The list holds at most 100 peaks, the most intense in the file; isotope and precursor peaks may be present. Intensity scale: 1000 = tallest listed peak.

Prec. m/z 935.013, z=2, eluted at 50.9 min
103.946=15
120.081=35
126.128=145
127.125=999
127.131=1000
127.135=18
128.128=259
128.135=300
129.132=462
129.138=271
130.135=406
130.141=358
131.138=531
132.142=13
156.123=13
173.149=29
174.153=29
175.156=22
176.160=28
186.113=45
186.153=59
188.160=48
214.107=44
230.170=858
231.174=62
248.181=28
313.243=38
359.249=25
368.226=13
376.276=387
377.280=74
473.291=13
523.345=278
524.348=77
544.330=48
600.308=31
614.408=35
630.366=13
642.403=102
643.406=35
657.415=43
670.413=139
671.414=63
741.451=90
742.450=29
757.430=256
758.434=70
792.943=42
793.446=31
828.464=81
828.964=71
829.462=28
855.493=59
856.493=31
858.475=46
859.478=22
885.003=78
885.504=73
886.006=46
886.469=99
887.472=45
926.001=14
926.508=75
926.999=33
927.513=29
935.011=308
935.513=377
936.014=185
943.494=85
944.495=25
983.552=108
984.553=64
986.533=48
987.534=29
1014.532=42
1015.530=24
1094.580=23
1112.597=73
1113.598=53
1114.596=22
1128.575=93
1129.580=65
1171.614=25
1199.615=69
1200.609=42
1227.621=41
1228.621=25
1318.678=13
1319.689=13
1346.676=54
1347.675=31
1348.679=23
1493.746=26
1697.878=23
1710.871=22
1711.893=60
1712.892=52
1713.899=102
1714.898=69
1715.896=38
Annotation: [(376.276, "y1 +K[TMT6plex]"), (523.345, "y2 +F"), (670.413, "y3 +F"), (741.451, "y4 +A"), (855.493, "y5 +N"), (983.552, "y7 +GA"), (1112.597, "y8 +E"), (1227.621, "y9 +D"), (642.403, "b3 +[TMT6plex]-IAK[Succinyl]"), (757.430, "b4 +D"), (886.469, "b5 +E"), (943.494, "b6 +G"), (1014.532, "b7 +A"), (1128.575, "b8 +N"), (1199.615, "b9 +A"), (600.308, "b9^2"), (1346.676, "b10 +F"), (1493.746, "b11 +F"), (359.249, "y1-NH3"), (1094.580, "y8-H2O"), (614.408, "a3"), (858.475, "a5"), (986.533, "a7"), (1171.614, "a9"), (1318.678, "a10"), (926.001, "precursor-H2O^2"), (926.508, "precursor-NH3^2"), (935.011, "precursor^2"), (120.081, "F immonium"), (230.170, "whole tag"), (126.128, "reporter"), (127.125, "reporter"), (127.131, "reporter"), (127.135, "reporter"), (128.128, "reporter"), (128.135, "reporter"), (129.132, "reporter"), (129.138, "reporter"), (130.135, "reporter"), (130.141, "reporter"), (131.138, "reporter"), (132.142, "reporter+i"), (231.174, "whole tag+i"), (377.280, "y1+i"), (524.348, "y2+i"), (643.406, "b3+i"), (671.414, "y3+i"), (742.450, "y4+i"), (758.434, "b4+i"), (856.493, "y5+i"), (859.478, "a5+i"), (887.472, "b5+i"), (935.513, "precursor^2+i"), (936.014, "precursor^2+2i"), (944.495, "b6+i"), (984.553, "y7+i"), (987.534, "a7+i"), (1015.530, "b7+i"), (1113.598, "y8+i"), (1114.596, "y8+2i"), (1129.580, "b8+i"), (1200.609, "b9+i"), (1228.621, "y9+i"), (1319.689, "a10+i"), (1347.675, "b10+i"), (1348.679, "b10+2i")]
Suggested sequence: [TMT6plex]-IAK[Succinyl]DEGANAFFK[TMT6plex]
Estimated confidence: 90%
Mods: a TMT 6/10/11-plex tag on the N-terminus, succinylation on K3 and a TMT 6/10/11-plex tag on K12
Elemental formula: C80[13C]8H135N17[15N]2O25
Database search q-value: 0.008
Protein match: ADP/ATP translocase 1 (Slc25a4, P48962)
Residues: 261-272
Organism: Mus musculus
Neutral mass: 1868.011 Da
Order not shown by the fragments: I1-K3

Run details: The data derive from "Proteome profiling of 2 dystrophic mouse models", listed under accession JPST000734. Sample species: Mus musculus. The sample: strain: C57BL/6 background; material: tibialis anterior muscle; health: mixed: healthy and Duchenne muscular dystrophy models; multiplexed genotypes: wild type, mdx, mdx52 (3 mice each); fraction: IEF fraction 26. Protease for the digest: trypsin. Mass spectrometer: Q Exactive. Fragmentation method: HCD.